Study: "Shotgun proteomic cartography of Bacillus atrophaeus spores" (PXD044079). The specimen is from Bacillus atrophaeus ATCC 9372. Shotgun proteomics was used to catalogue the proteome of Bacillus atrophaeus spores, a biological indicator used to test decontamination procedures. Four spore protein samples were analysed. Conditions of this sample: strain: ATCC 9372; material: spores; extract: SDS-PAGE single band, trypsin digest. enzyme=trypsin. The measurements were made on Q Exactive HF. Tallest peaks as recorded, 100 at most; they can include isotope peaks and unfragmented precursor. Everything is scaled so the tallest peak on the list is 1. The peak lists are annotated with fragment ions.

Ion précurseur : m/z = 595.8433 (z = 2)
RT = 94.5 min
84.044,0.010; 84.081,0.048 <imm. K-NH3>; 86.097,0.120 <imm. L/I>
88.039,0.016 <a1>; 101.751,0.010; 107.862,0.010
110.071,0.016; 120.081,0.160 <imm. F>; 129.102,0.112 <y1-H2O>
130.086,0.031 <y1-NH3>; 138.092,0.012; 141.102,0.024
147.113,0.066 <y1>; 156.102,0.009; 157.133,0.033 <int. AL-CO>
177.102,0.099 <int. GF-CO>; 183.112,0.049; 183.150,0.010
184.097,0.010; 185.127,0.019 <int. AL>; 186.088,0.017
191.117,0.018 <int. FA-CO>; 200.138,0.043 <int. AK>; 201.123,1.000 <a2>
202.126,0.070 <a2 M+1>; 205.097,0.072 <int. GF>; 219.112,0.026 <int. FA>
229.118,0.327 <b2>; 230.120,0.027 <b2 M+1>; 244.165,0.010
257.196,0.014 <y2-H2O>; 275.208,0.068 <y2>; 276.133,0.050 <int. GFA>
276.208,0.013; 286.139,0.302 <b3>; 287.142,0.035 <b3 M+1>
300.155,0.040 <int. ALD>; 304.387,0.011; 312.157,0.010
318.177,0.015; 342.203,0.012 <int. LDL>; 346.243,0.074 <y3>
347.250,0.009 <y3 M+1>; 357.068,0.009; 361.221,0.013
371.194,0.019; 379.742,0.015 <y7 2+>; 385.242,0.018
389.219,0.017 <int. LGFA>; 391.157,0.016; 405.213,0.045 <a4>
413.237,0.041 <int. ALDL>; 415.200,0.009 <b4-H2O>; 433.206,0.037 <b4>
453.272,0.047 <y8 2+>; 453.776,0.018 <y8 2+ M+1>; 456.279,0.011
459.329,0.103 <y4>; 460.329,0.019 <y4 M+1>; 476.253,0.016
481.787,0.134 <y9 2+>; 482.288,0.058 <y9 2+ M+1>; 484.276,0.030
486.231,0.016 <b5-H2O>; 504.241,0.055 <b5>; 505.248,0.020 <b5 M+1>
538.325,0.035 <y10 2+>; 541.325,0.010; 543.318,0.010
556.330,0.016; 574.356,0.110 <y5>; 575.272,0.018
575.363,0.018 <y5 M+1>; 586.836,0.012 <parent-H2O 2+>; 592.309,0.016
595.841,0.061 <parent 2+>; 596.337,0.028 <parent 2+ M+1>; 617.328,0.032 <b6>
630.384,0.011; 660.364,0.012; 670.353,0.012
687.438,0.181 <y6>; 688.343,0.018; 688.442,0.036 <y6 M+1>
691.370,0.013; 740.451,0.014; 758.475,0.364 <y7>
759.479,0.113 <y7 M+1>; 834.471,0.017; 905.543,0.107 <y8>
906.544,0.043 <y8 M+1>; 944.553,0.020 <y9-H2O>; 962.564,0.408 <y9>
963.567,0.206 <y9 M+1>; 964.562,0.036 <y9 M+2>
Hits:
* DLGFALDLAKK | 0.99
Chemical formula: C55H91N13O16
Bond coverage: 10 of 10
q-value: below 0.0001
Taxon: Bacillus atrophaeus
Order not shown by the fragments: none